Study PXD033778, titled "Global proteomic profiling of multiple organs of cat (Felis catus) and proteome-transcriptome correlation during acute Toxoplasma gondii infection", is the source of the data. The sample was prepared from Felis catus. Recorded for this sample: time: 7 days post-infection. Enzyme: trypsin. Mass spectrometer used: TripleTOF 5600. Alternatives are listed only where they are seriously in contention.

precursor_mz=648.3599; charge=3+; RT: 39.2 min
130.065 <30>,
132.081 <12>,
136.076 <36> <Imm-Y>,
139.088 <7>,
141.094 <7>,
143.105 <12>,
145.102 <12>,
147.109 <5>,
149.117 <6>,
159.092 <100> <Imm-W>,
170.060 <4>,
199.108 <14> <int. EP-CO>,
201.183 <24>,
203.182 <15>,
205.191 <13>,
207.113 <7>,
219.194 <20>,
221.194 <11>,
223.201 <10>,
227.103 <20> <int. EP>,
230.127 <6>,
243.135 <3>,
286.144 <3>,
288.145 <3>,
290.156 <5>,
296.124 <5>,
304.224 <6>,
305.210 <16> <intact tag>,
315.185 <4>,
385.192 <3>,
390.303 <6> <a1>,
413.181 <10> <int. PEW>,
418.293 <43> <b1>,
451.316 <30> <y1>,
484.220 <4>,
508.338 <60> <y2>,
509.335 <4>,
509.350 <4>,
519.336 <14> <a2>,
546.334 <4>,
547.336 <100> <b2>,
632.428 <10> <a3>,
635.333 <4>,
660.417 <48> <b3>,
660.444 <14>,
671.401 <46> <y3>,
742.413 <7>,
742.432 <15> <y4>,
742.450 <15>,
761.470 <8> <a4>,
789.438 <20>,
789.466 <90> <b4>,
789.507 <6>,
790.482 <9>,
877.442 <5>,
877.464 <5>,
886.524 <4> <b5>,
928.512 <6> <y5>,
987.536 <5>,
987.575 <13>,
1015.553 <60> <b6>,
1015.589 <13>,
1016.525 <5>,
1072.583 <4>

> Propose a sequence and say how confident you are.
(itraq8)-LEIEPEWAYGK(itraq8), 99%

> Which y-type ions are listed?
y1, y2, y3, y4 and y5.

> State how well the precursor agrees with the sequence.
Against the calculated m/z of 648.3627, the error is -4.3 ppm.

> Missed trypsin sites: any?
No.

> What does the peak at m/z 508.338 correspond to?
m/z 508.338 is due to y2, that is, the last 2 residues (GK), charge 1+.